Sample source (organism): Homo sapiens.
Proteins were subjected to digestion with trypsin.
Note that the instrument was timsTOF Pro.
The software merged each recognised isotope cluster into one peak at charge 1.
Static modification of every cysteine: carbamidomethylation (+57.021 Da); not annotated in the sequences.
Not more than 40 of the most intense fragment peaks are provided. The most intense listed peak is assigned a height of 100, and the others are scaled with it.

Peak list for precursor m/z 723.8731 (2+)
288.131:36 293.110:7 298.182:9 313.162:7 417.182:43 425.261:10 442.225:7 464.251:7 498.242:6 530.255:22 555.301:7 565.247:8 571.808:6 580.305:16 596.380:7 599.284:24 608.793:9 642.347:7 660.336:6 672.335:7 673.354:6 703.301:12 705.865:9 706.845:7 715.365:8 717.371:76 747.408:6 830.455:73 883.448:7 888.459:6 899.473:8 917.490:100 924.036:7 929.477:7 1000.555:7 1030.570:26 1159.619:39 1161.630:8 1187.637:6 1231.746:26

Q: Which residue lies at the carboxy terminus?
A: R, arginine.

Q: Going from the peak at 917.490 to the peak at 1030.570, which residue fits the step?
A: The separation is 113.080, consistent with leucine or isoleucine (L/I) at residue mass 113.084.

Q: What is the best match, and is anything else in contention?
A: TWELSLYELHR, almost certain, 99%

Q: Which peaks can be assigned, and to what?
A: y7 = 917.49, y5 = 717.37, y6 = 830.46, b3 = 417.18, y9 = 1159.62, b2 = 288.13, y8 = 1030.57, b5-H2O = 599.28, b4 = 530.26, y9++ = 580.31, y3 = 425.26, y7-H2O = 899.47, p-NH3++ = 715.37, y10++ = 673.35

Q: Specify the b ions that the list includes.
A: b2, b3 and b4.